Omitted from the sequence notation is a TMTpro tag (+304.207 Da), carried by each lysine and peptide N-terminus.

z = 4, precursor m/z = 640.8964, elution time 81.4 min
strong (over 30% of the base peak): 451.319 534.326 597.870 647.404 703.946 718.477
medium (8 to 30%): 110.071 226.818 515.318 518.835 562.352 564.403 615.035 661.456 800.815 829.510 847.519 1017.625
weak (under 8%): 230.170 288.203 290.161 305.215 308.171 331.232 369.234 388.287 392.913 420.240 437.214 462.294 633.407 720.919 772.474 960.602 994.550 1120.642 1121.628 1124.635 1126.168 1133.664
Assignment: DKAISAVIHGLEGPIK (very strong)
PTMs: only the fixed ones
Bond coverage: 14 of 15
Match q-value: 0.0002
Observed mass: 2559.556 Da
Order taken from the database: K2-A3
Ion assignments: b7^2 at 647.404; b6^2 at 597.870; b8^2 at 703.946; b10^3 at 534.326; y1 at 451.319; y4 at 718.477; H immonium at 110.071; y3 at 661.456; y5 at 847.519; b9^3 at 515.318; y7 at 1017.625; b5^2 at 562.352; b4^2 at 518.835; b12^3 at 615.035; y2 at 564.403; y5-18 at 829.510; b3^2 at 462.294; internal IHG at 308.171; y6 at 960.602; y3^2 at 331.232; internal HGLE at 437.214; b9^2 at 772.474; b1 at 420.240; whole tag at 305.215

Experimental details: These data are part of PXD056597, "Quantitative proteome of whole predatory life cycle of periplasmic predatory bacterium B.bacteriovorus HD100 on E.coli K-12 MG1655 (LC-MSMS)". Sampled organism(s): Bdellovibrio bacteriovorus HD100. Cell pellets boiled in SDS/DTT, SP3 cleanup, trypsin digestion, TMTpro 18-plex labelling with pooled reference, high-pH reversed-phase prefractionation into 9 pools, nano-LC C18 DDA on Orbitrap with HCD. Sample conditions: strain: HD100 and K-12 MG1655; material: cell pellet; genotype: wild type; medium: Ca/HEPES buffer. The proteins were cleaved with trypsin. Run on Orbitrap Fusion Lumos.